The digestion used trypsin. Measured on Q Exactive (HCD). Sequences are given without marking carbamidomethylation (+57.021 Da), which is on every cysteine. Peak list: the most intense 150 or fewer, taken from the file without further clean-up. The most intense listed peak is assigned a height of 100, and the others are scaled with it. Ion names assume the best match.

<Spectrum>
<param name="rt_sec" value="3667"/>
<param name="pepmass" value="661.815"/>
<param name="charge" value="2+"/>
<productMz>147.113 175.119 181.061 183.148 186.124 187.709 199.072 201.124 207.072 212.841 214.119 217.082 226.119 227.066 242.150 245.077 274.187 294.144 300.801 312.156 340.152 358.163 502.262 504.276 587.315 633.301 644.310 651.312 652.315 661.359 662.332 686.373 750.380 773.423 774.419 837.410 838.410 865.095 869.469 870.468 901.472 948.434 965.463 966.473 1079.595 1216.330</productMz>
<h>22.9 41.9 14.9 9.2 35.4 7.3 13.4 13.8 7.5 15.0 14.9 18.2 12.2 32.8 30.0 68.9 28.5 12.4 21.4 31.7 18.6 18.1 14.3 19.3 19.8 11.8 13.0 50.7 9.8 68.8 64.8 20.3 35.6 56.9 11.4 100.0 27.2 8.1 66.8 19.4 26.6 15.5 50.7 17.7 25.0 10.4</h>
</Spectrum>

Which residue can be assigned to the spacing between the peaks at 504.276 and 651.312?
The residue matching the gap of 147.036 is methionine (M) with oxidation, residue mass 147.035.

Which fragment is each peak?
175.12 y1, 274.19 y2, 504.28 y4, 651.31 y5, 750.38 y6, 837.41 y7, 965.46 y8, 245.08 b2, 358.16 b3, 587.32 y5-CH4SO, 633.30 y5-H2O, 901.47 y8-CH4SO, 948.43 y8-NH3, 227.07 b2-H2O, 340.15 b3-H2O, 217.08 a2, 242.15 internal IQ, 652.32 y5 iso1, 838.41 y7 iso1, 966.47 y8 iso1

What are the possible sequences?
- EDIQSVM[Oxidation]TEVR 0.99

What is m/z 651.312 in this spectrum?
The signal at m/z 651.312 is annotated y5: the last 5 residues (MTEVR), charge 1+.

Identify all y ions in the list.
y1, y2, y4, y5, y6, y7 and y8.

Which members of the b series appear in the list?
b2 and b3.

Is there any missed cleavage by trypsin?
No site was missed.